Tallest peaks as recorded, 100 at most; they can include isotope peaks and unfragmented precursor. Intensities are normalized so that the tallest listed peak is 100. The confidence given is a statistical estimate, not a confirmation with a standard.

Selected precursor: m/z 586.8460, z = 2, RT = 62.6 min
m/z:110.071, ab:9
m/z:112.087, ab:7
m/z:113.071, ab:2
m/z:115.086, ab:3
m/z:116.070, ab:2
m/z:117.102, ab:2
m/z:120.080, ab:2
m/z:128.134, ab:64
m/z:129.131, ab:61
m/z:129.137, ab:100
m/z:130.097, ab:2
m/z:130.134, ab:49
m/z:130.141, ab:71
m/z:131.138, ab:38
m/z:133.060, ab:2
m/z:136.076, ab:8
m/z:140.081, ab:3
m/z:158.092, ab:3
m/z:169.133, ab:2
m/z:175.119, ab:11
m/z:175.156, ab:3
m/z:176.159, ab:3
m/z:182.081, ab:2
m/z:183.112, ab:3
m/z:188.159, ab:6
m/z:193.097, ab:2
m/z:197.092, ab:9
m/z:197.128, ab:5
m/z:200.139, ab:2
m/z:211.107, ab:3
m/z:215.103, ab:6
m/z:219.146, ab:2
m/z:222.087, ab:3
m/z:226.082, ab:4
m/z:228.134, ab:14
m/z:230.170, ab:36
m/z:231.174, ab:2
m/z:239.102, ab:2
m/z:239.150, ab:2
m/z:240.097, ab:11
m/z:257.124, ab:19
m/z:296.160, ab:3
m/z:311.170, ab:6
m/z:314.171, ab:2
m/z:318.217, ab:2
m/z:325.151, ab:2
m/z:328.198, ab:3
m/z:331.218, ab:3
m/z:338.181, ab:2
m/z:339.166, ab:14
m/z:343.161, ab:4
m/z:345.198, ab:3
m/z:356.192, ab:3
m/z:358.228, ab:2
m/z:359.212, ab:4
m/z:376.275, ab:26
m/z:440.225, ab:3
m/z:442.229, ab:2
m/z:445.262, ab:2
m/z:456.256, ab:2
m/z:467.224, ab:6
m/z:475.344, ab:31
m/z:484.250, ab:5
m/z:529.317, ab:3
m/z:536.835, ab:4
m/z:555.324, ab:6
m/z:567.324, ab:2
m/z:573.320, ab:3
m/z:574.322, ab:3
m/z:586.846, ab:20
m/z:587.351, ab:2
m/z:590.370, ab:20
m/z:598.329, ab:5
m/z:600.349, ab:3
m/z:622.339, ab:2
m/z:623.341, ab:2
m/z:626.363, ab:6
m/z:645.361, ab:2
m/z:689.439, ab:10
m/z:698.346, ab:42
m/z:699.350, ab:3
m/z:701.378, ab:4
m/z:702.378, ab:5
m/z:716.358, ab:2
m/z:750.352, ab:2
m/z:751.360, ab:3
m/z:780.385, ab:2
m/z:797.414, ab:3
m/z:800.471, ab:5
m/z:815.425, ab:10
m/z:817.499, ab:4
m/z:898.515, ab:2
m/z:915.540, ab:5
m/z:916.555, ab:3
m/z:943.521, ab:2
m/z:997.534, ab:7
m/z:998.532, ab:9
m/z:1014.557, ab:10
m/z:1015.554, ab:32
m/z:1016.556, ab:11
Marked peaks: 376.28 is y1, 475.34 is y2, 590.37 is y3, 689.44 is y4, 817.50 is y5, 228.13 is b2, 356.19 is b4, 484.25 is b5, 698.35 is b7, 797.41 is b8, 800.47 is y5-NH3, 211.11 is b2-NH3, 338.18 is b4-H2O, 339.17 is b4-NH3, 467.22 is b5-NH3, 780.39 is b8-NH3, 200.14 is a2, 328.20 is a4, 456.26 is a5, 586.85 is precursor 2+, 257.12 is int. QAG, 314.17 is int. VDV, 343.16 is int. QVD, 442.23 is int. QVDV, 230.17 is intact tag, 128.13 is reporter, 129.13 is reporter, 129.14 is reporter, 130.13 is reporter, 130.14 is reporter, 131.14 is reporter, 231.17 is intact tag 13C, 587.35 is precursor 2+ 13C, 699.35 is b7 13C
Ranking:
- VQAGQVDVK[TMT6plex] 98%
Mods: a TMT 6/10/11-plex tag on K9
Intensity explained: 69%
Bonds covered: 6 of 8
Protein match: Protein AHNAK2 (AHNAK2, Q8IVF2)
Species: Homo sapiens
Measured neutral mass: 1171.677 Da

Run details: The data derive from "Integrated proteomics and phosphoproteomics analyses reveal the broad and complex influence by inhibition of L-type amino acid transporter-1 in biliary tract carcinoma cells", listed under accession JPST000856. The sample originates from Homo sapiens. The sample: strain: KKU-100; material: biliary tract cancer cells; extract: whole proteome. The protease here was trypsin. The experiment used Q Exactive as its mass spectrometer.